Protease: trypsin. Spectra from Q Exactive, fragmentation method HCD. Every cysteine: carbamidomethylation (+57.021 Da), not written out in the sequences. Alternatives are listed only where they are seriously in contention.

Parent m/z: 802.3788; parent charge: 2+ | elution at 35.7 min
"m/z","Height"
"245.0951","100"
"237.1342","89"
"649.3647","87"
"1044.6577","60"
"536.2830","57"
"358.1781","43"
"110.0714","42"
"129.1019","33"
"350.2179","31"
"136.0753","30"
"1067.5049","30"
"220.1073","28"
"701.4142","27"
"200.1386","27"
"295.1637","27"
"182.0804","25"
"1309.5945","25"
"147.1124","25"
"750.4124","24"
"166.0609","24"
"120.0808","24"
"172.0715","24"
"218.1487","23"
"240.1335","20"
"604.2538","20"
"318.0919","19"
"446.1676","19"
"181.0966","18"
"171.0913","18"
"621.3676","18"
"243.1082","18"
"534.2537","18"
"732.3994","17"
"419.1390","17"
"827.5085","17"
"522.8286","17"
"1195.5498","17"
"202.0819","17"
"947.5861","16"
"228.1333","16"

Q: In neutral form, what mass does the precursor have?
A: 1602.743 Da, where the mass equals 2 times (m/z − 1.00728).

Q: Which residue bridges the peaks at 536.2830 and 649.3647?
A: The gap amounts to 113.0817; the matching residue is leucine or isoleucine (L/I) at residue mass 113.0841.

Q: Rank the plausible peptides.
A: VHLDAITSDDAGNIY [very strong, 99%]

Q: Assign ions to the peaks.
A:
* 110.0714 = imm H
* 136.0753 = imm Y
* 172.0715 = internal GN
* 182.0804 = y1
* 200.1386 = internal NI-CO
* 228.1333 = internal NI
* 237.1342 = b2
* 243.1082 = internal AGN
* 295.1637 = y2
* 318.0919 = internal SDD
* 350.2179 = b3
* 419.1390 = internal TSDD
* 534.2537 = b10 2+
* 536.2830 = b5
* 621.3676 = a6
* 649.3647 = b6
* 732.3994 = b7-H2O
* 750.4124 = b7
* 1067.5049 = b10
* 1195.5498 = b12
* 1309.5945 = b13

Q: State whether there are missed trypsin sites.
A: It has none.